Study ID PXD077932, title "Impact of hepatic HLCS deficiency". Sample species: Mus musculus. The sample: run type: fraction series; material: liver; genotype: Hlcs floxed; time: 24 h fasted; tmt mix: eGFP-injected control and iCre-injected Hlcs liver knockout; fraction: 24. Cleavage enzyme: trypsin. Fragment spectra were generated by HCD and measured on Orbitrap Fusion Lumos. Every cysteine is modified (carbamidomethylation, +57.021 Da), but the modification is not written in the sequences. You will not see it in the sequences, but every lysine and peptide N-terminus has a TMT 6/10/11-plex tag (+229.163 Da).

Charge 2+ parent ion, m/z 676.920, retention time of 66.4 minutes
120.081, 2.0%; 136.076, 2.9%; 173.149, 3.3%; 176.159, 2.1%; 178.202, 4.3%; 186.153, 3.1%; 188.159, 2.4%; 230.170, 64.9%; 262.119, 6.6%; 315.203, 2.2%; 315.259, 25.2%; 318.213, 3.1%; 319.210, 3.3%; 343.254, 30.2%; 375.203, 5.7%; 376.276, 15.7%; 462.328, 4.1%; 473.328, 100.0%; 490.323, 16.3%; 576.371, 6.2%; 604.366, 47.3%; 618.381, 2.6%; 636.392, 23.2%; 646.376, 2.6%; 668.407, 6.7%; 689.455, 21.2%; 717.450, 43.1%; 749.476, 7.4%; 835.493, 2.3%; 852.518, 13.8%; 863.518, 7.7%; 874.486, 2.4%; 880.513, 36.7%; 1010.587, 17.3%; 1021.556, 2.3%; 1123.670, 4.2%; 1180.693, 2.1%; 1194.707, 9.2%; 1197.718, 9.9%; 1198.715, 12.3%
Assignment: IFNLYPK
Confidence: almost certain
Alternatives: none
Modified residues: only the fixed ones | Molecular formula: C61[13C]8H107N11[15N]2O14 | Monoisotopic mass: 1351.8270 Da | Backbone bonds with an ion: 6 of 6 | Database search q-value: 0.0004 | Protein: Dihydropyrimidinase (Dpys, Q9EQF5) | Position in protein: 385-391 | Measured neutral mass: 1351.825 Da
Assigned peaks:
120.081, 2.0% = imm(F); 136.076, 2.9% = imm(Y); 173.149, 3.3% = ?; 176.159, 2.1% = ?; 178.202, 4.3% = ?; 186.153, 3.1% = ?; 188.159, 2.4% = ?; 230.170, 64.9% = tag ion; 262.119, 6.6% = internal-FN; 315.203, 2.2% = ?; 315.259, 25.2% = a1; 318.213, 3.1% = ?; 319.210, 3.3% = ?; 343.254, 30.2% = b1; 375.203, 5.7% = internal-FNL; 376.276, 15.7% = y1; 462.328, 4.1% = a2; 473.328, 100.0% = y2; 490.323, 16.3% = b2; 576.371, 6.2% = a3; 604.366, 47.3% = b3; 618.381, 2.6% = y3-H2O; 636.392, 23.2% = y3; 646.376, 2.6% = ?; 668.407, 6.7% = prec-NH3++; 689.455, 21.2% = a4; 717.450, 43.1% = b4; 749.476, 7.4% = y4; 835.493, 2.3% = ?; 852.518, 13.8% = a5; 863.518, 7.7% = y5; 874.486, 2.4% = ?; 880.513, 36.7% = b5; 1010.587, 17.3% = y6; 1021.556, 2.3% = ?; 1123.670, 4.2% = ?; 1180.693, 2.1% = ?; 1194.707, 9.2% = ?; 1197.718, 9.9% = ?; 1198.715, 12.3% = ?